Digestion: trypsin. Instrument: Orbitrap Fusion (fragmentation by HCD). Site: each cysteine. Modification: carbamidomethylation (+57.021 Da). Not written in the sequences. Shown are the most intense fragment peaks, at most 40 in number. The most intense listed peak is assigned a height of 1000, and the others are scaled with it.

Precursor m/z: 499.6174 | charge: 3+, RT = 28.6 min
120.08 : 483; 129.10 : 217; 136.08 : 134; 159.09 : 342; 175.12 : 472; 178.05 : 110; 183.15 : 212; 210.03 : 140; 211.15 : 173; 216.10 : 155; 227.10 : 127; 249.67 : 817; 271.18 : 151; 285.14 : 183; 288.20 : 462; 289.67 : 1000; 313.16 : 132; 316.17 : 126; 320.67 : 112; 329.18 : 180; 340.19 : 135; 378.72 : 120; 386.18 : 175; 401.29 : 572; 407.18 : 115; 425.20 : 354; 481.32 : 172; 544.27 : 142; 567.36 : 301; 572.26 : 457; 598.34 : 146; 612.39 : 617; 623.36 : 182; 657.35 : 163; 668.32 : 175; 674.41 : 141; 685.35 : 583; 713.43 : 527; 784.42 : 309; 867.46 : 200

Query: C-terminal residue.
That is arginine (R).

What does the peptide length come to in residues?
Number of residues: 12.

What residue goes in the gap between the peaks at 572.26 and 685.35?
The gap comes to 113.09. The residue that fits is leucine or isoleucine (L/I), residue mass 113.08.

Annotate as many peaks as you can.
y1 +R 175.12
y2 +I 288.20
y3 +I 401.29
y4 2+ +P 249.67
y5 +N 612.39
y6 +T 713.43
b3 +WTH 425.20
b4 +F 572.26
b5 +L 685.35
b6 +V 784.42
y2-NH3 271.18
y4-NH3 481.32
b3-H2O 407.18
b7-H2O 867.46
a4 544.27
a5 657.35
int. PI-CO 183.15
int. PI 211.15
int. TN 216.10
int. HF 285.14
int. THF 386.18
Imm-F 120.08
Imm-W 159.09

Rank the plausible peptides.
WTHFLVTNPIIR
Certainty: high, 99%